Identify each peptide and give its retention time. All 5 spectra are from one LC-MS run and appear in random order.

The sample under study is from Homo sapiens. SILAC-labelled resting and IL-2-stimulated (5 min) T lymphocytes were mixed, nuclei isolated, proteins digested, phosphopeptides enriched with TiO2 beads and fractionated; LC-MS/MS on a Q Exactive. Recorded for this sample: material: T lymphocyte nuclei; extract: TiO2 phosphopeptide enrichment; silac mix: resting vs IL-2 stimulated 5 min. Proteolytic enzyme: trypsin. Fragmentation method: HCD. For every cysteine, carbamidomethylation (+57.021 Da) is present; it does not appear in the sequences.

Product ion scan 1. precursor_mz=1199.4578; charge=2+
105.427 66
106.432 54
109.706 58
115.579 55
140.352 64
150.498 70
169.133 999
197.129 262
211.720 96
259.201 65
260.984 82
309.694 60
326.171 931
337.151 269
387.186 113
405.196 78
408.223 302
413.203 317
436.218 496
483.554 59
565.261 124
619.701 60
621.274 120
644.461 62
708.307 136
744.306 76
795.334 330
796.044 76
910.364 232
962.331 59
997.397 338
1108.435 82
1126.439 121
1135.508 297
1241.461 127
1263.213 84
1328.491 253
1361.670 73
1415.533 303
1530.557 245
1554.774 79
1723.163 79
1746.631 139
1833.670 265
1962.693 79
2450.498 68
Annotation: y3 +EEK (405.196), y5 +SE (621.274), y6 +S (708.307), y7 +S (795.334), y8 +D (910.364), y9 +S (997.397), y10 +E (1126.439), y11 +D (1241.461), y12 +S (1328.491), y13 +S (1415.533), y14 +D (1530.557), y16 +SE (1746.631), y17 +S (1833.670), y18 +E (1962.693), b3 +(-17.03)-QQP (337.151), b4 +V (436.218), b5 +E (565.261), y3-18 (387.186), y10-18 (1108.435), a4 (408.223), internal-PV-28 (169.133), internal-PV (197.129), internal-PVE (326.171), internal-PVES (413.203)
Match: (-17.03)-QQPVESSEDSSDESDSSSEEEK
Match probability: 99%
tR = 24.0 min

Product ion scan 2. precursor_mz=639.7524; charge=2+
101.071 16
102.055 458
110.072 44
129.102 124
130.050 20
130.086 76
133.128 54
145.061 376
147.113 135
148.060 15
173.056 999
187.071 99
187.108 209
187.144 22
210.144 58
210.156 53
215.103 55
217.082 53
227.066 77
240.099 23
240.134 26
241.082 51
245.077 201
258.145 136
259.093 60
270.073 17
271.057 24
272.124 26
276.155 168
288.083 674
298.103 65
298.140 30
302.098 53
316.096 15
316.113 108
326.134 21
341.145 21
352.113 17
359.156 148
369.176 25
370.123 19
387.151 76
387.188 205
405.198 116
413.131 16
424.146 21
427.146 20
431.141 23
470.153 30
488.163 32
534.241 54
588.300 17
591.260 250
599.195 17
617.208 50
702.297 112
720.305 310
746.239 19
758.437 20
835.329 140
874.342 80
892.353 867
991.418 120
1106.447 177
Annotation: y1 +K (147.113), y2 +E (276.155), y3 +E (405.198), y4 +E (534.241), y5 +G (591.260), y6 +E (720.305), y7 +D (835.329), y8 +G (892.353), y9 +V (991.418), y10 +D (1106.447), b1 +(+43.01)-E (173.056), b2 +D (288.083), b3 +V (387.151), y1-18 (129.102), y1-17 (130.086), y2-18 (258.145), y3-18 (387.188), y6-18 (702.297), y8-18 (874.342), b2-18 (270.073), a1 (145.061), a3 (359.156), internal-EG (187.071), internal-DV-28 (187.108), internal-DV (215.103), internal-DE-28 (217.082), internal-DE-18 (227.066), internal-EE-18 (241.082), internal-DE (245.077), internal-EE (259.093), internal-DVG (272.124), internal-EGE-18 (298.103), internal-GDE (302.098), internal-EGE (316.113), internal-DEGE (431.141), E immonium (102.055)
Match: (+43.01)-EDVGDEGEEEK
Match probability: 99%
tR = 19.4 min

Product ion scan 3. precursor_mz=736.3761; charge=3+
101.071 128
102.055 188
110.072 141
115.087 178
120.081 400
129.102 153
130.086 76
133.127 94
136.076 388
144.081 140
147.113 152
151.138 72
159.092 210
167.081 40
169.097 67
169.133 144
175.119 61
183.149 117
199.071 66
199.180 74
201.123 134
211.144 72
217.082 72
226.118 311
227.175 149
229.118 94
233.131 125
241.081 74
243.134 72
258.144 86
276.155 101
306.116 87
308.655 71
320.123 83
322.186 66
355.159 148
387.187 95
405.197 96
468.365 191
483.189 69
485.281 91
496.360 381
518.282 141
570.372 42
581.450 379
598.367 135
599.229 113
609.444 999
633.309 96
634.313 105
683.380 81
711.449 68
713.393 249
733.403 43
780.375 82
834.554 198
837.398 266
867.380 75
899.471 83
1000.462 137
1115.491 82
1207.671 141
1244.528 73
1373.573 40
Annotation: y1 +K (147.113), y2 +E (276.155), y3 +E (405.197), y4 +I (518.282), y5 +D (633.309), y6 +F (780.375), y7 +G (837.398), y8 +Y (1000.462), y9 +D (1115.491), y10 +E (1244.528), y11 +E (1373.573), b4 (496.360), b5 +L (609.444), b7 +PQ (834.554), b10 +EED (1207.671), y1-18 (129.102), y1-17 (130.086), y2-18 (258.144), y3-18 (387.187), a4 (468.365), a5 (581.450), internal-LP-28 (183.149), internal-LL-28 (199.180), internal-DI-28 (201.123), internal-LP (211.144), internal-PQ (226.118), internal-LL (227.175), internal-DI (229.118), internal-IE (243.134), internal-GFD (320.123), internal-PQE (355.159), internal-DYGF (483.189), internal-PQEED (599.229), Q immonium (101.071), E immonium (102.055), F immonium (120.081), Y immonium (136.076)
Match: RLLILPQEEDYGFDIEEK
Match probability: 99%
tR = 113.0 min

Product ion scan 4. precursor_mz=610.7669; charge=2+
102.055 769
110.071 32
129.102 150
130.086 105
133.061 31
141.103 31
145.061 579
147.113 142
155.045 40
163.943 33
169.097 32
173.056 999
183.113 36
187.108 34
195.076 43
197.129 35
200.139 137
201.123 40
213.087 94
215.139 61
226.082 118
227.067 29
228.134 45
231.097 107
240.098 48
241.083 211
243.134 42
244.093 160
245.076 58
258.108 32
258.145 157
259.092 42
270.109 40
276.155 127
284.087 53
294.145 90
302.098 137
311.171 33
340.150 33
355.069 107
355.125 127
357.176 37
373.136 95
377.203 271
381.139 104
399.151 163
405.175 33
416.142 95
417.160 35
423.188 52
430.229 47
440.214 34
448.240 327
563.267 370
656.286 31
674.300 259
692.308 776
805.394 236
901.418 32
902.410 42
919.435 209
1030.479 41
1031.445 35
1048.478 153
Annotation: y1 +K (147.113), y2 +E (276.155), y3 +T (377.203), y4 +A (448.240), y5 +D (563.267), y6 +E (692.308), y7 +I (805.394), y8 +N (919.435), y9 +E (1048.478), b1 +(+43.01)-E (173.056), b2 +E (302.098), b3 +N (416.142), y1-18 (129.102), y1-17 (130.086), y2-18 (258.145), y4-18 (430.229), y6-18 (674.300), y8-18 (901.418), y8-17 (902.410), y9-17 (1031.445), b2-18 (284.087), a1 (145.061), internal-NI-28 (200.139), internal-TE-18 (213.087), internal-IE-28 (215.139), internal-EN-18 (226.082), internal-ED-18 (227.067), internal-NI (228.134), internal-TE (231.097), internal-IE (243.134), internal-EN (244.093), internal-ED (245.076), internal-ENI (357.176), internal-EDAT (417.160), E immonium (102.055)
Match: (+43.01)-EENIEDATEK
Match probability: 99%
tR = 37.8 min

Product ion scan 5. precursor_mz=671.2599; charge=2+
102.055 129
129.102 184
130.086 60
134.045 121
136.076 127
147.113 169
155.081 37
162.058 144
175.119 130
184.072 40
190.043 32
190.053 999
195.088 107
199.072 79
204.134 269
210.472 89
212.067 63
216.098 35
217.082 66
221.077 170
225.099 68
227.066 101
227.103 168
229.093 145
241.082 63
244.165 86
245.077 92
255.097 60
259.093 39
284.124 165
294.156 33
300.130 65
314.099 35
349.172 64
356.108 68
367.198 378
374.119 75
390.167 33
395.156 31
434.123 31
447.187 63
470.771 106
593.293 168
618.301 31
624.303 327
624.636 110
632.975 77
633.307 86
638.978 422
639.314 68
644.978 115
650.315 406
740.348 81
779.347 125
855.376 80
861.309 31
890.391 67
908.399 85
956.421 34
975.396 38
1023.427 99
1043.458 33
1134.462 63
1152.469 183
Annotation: y1 +K (147.113), y2 +G (204.134), y3 +Y (367.198), y5 +PE (593.293), y6 +G (650.315), y8 +EE (908.399), y9 +D (1023.427), y10 +E (1152.469), b1 +(+42.01)-M(+15.99) (190.053), b3 +ED (434.123), y1-18 (129.102), y1-17 (130.086), y8-18 (890.391), y10-18 (1134.462), b2-64 (255.097), a1 (162.058), internal-GP (155.081), internal-ED-28 (217.082), internal-ED-18 (227.066), internal-PE (227.103), internal-EE-18 (241.082), internal-ED (245.077), internal-EE (259.093), internal-EGP (284.124), internal-EDE-18 (356.108), internal-EDE (374.119), internal-PEY (390.167), internal-GPEY (447.187), E immonium (102.055), Y immonium (136.076)
Match: (+42.01)-M(+15.99)EDEEGPEYGK
Match probability: 99%
tR = 26.6 min